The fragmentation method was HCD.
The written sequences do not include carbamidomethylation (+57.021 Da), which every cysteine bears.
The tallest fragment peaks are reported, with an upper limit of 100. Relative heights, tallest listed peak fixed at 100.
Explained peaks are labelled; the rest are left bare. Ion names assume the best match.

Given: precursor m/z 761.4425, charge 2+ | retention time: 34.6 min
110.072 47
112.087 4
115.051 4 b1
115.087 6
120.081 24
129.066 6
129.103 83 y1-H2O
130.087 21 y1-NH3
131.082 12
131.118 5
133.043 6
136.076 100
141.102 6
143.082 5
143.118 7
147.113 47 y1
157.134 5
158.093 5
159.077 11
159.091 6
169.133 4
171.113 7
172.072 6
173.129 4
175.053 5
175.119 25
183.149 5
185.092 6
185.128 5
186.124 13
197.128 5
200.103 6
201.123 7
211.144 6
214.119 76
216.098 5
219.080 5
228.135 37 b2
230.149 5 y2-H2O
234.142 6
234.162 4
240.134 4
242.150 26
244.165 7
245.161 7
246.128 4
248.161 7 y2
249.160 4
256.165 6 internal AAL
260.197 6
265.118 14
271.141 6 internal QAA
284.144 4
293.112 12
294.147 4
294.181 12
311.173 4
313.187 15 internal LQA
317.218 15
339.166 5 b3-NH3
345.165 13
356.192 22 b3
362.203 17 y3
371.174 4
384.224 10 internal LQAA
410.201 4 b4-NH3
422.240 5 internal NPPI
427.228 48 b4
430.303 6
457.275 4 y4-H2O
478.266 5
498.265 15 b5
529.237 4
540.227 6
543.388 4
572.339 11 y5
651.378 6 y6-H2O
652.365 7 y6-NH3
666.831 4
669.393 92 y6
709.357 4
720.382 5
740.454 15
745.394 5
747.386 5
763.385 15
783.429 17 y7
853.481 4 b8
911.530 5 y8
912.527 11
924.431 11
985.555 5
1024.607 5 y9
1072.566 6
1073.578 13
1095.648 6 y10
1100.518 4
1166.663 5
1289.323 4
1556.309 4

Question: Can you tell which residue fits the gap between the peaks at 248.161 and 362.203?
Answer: The residue mass of asparagine (N) is 114.043, which matches the gap of 114.042.

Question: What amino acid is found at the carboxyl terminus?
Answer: It is lysine (K).

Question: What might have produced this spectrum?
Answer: [Carbamyl]-ALQAALKNPPINTK (confident)

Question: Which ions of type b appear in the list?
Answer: b1, b2, b3, b4, b5 and b8.

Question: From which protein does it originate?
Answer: Actin-related protein 2/3 complex subunit 5 (ARPC5, O15511), residues 54 to 67.

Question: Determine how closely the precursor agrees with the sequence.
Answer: Theoretical m/z 761.4410; mass error +2.0 ppm.